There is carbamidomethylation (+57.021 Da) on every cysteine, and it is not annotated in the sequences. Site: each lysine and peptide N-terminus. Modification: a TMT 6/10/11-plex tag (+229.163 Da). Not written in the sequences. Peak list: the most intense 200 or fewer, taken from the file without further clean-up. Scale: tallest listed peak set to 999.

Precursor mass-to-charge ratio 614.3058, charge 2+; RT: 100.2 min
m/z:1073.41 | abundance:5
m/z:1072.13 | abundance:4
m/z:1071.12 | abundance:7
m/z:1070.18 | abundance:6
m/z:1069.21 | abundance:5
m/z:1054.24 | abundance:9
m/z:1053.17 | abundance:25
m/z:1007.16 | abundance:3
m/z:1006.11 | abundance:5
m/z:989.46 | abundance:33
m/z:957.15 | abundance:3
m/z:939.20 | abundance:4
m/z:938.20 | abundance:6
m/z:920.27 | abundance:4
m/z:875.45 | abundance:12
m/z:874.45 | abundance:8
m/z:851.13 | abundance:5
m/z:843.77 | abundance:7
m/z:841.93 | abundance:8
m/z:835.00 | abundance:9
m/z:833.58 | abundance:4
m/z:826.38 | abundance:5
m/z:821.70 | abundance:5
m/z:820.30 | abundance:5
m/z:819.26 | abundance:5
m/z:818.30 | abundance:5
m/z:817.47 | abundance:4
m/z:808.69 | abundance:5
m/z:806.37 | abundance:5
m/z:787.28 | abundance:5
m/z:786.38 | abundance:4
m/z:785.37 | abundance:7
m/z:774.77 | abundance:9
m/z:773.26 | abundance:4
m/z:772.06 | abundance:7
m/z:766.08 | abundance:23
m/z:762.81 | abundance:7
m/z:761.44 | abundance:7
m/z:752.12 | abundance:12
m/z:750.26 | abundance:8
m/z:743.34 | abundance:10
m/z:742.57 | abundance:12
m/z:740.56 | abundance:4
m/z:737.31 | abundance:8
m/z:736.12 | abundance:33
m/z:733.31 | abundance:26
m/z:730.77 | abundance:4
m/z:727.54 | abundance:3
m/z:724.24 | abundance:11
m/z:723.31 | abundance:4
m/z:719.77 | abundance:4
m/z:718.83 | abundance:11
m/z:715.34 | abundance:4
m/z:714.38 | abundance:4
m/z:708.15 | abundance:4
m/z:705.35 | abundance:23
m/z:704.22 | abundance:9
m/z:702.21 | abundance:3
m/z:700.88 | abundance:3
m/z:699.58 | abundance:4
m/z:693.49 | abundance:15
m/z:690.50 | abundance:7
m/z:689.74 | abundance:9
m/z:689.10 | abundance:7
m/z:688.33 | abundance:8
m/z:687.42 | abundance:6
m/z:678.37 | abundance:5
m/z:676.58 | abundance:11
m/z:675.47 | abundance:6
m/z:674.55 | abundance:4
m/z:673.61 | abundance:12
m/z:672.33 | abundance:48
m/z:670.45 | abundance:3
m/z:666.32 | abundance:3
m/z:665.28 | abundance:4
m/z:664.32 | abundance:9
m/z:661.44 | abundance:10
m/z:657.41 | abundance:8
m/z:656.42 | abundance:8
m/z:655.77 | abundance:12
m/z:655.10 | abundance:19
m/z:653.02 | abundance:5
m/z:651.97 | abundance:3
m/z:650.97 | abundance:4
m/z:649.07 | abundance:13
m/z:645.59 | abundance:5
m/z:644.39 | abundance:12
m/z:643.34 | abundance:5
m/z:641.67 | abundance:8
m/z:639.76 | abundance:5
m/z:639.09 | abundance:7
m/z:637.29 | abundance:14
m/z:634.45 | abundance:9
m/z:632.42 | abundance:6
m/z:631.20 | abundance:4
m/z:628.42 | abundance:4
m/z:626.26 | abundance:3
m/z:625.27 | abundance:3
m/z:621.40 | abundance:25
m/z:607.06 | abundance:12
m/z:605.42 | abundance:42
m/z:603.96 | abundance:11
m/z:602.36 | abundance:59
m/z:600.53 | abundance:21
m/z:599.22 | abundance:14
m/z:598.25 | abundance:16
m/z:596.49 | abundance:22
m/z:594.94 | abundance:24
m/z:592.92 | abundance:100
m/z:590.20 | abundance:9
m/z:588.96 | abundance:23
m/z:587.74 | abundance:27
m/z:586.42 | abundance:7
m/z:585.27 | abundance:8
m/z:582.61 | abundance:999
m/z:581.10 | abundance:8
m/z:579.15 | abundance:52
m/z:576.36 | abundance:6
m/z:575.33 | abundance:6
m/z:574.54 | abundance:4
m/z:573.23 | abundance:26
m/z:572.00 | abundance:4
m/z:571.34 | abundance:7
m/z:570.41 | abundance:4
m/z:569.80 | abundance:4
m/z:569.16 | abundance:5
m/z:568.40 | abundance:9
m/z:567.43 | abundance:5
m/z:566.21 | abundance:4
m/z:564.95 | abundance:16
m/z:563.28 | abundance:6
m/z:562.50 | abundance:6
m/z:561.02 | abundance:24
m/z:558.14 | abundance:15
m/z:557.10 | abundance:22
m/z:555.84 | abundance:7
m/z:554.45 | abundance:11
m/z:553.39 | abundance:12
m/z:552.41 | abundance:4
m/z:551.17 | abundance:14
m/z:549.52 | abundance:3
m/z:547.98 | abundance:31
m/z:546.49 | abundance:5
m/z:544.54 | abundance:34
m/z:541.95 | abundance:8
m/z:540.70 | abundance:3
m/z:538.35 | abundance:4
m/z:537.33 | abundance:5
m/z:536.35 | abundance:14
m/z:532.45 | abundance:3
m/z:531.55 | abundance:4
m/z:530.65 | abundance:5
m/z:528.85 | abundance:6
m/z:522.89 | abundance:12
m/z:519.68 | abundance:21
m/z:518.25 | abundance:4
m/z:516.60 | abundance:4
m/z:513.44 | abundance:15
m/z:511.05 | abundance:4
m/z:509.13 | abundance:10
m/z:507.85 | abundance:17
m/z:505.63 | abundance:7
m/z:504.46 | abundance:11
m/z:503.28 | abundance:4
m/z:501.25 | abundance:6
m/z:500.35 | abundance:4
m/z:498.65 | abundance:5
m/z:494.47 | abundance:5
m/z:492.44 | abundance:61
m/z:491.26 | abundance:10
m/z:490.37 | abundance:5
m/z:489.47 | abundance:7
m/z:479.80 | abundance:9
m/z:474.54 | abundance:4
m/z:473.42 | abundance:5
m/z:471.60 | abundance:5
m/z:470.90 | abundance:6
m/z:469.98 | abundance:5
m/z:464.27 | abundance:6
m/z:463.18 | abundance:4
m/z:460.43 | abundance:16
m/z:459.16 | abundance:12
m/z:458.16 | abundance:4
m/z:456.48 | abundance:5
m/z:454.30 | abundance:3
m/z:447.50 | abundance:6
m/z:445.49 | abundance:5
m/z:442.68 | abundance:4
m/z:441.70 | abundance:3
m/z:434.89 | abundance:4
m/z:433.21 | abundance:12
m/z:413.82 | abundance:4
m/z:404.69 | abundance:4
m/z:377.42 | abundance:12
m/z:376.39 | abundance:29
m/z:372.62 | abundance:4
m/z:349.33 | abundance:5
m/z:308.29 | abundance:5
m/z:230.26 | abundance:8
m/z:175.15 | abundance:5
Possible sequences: {"FDM[Oxidation]IWDR": 0.90}
Modifications: oxidation on M3 | Precursor error: +1.1 ppm | Intensity explained: 2% | Bonds covered: 2 of 6 | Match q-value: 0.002 | Source protein: Thiopurine S-methyltransferase (TPMT, P51580) | Position in protein: 146-152 | Protein's organism: Homo sapiens | Precursor neutral mass: 1226.597 Da
Ion assignments:
736.12	y5
737.31	y5 isotope
1053.17	b6
1054.24	b6 isotope

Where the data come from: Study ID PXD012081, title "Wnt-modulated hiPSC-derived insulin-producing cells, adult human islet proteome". Source species: Homo sapiens. Protein digestion was performed with trypsin. Instrument: Orbitrap Fusion (fragmentation by CID). Low-resolution MS/MS; allow 0.5 m/z on fragment masses.